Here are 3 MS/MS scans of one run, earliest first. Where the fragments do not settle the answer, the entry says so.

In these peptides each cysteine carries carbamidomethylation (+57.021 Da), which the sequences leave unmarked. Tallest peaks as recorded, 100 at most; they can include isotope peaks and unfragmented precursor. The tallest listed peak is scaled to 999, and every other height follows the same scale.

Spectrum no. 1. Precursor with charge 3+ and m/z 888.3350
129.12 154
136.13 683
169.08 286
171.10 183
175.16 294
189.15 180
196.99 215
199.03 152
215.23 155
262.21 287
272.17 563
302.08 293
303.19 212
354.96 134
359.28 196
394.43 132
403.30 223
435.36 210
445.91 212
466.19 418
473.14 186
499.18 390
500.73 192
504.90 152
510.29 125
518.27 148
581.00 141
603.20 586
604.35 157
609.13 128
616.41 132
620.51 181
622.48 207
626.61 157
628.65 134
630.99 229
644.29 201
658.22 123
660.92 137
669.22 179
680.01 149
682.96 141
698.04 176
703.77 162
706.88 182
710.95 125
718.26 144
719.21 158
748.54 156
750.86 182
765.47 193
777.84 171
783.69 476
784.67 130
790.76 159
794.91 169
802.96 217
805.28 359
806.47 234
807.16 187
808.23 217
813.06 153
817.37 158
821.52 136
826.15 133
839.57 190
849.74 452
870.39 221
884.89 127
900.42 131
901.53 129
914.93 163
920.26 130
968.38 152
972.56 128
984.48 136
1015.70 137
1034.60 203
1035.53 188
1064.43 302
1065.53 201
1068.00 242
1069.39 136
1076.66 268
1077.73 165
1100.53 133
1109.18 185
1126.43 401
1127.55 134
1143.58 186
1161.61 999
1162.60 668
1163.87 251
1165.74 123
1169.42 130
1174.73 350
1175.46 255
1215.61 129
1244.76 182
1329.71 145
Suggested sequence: ES(ph)PVCERDESDEDNDSDHYQR isolated at M+1 [fair] or ESPVCERDES(ph)DEDNDSDHYQR isolated at M+1 [speculative]
Same sequence; the site is what is uncertain.
Interpreted peaks (best match):
136.13	Y immonium
175.16	y1
199.03	b2-H3PO4
403.30	y6(2+)
466.19	y3
603.20	y4
604.35	y4+i
718.26	y5
805.28	y6
806.47	y6+i
920.26	y7 or b7-H2O

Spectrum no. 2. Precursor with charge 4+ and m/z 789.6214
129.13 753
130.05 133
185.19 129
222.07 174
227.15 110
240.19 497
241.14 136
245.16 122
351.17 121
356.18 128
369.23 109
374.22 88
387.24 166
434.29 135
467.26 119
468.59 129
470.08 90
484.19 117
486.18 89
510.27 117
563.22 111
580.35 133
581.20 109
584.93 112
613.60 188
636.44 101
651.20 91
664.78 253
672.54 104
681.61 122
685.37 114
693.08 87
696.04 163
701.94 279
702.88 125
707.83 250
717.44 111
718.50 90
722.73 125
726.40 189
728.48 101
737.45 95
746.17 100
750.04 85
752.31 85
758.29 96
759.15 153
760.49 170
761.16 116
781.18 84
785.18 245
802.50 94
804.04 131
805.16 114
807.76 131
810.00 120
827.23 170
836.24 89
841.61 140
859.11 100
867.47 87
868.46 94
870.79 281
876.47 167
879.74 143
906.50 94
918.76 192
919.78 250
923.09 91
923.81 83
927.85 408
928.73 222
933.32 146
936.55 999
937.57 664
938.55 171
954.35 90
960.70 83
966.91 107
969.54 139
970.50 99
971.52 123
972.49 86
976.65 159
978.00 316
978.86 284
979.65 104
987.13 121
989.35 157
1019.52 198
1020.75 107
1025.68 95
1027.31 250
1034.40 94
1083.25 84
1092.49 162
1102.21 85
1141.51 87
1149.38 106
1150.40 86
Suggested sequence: EKEDEENDITNSHINRLT(ph)PLYETSAR isolated at M+1 [firm]
Interpreted peaks:
240.19	b2-H2O
369.23	b3-H2O
387.24	b3
434.29	y4
563.22	y5
726.40	y6
760.49	b6
785.18	p-H2O(4+)
807.76	y13(2+)
919.78	y15(2+)
927.85	y16-H3PO4(2+)
936.55	y8
937.57	y8+i
976.65	y16(2+)
978.00	y17-H3PO4(2+)
989.35	b8
1019.52	b17(2+) or y9-H3PO4
1027.31	y17(2+)

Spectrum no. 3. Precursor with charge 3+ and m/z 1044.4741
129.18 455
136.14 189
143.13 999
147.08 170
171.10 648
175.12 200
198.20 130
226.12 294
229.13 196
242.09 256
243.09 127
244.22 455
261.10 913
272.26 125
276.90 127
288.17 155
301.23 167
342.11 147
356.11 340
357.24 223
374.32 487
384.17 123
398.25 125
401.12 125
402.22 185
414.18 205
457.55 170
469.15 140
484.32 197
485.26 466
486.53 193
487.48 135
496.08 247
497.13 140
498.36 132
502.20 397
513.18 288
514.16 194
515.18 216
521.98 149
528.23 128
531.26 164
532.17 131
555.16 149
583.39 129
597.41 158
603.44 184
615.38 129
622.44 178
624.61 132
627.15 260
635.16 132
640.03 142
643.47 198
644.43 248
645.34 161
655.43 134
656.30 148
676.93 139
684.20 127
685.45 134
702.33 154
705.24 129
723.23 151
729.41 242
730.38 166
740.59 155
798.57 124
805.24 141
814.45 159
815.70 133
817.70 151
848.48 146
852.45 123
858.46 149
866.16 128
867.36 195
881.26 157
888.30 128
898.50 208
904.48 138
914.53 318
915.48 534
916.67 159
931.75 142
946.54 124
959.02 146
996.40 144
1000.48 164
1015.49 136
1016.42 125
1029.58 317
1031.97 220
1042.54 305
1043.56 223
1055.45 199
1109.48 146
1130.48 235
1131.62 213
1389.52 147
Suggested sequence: AVENGDDIKLFES(ph)DEEETNGENIQINK isolated at M+1 [good]
Interpreted peaks:
129.18	y1-H2O
143.13	a2
147.08	y1
171.10	b2
261.10	y2
356.11	y3-H2O
374.32	y3
414.18	b4
484.32	y4-H2O
485.26	y4-NH3
502.20	y4
528.23	b10(2+)
615.38	y5
684.20	b7-NH3
729.41	y6
814.45	b8
858.46	y7
915.48	y8
916.67	y8+i
1029.58	y9
1055.45	b10
1130.48	y10
1131.62	y10+i

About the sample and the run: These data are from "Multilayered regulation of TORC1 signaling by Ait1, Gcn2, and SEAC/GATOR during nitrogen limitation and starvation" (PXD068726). The material is from Saccharomyces cerevisiae. Proteins were proteolysed with trypsin. Tandem mass spectra were obtained on Orbitrap Fusion Lumos. Fragment tolerance: 0.5 m/z.